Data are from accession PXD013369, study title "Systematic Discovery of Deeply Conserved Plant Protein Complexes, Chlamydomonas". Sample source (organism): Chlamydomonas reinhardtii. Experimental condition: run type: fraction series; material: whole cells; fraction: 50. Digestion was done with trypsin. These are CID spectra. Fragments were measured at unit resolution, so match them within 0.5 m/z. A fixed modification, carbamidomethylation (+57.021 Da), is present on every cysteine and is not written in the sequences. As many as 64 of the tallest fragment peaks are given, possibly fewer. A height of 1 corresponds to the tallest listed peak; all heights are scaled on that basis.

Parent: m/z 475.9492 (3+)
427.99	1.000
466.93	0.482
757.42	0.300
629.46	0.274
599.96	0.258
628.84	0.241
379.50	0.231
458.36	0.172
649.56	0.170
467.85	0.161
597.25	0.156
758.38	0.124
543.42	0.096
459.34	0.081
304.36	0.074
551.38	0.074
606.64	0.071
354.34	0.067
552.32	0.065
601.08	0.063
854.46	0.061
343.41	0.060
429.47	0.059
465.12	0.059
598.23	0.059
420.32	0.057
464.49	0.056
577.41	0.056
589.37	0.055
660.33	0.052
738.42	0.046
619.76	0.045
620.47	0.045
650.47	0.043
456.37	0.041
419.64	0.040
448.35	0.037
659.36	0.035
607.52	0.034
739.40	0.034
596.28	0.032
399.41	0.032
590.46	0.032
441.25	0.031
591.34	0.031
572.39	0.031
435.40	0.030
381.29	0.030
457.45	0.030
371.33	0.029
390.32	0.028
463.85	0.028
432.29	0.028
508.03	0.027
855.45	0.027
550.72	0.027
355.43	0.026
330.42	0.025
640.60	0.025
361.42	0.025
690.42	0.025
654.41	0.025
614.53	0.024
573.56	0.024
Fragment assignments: y3 435.40, y4 572.39, y5 659.36, y10^2 543.42, y11^2 599.96, y12^2 649.56, b6 597.25, b7 654.41, b9 854.46, b9^2 427.99, b6 13C 598.23, b9 13C 855.45
Rank 1: KVIAANGLSHFIR
P(correct): 99%
Chemical formula: C65H108N20O16
Calculated mass: 1424.8252 Da
Precursor mass error: +0.4 ppm
Bonds covered: 8 of 12
Measured neutral mass: 1424.826 Da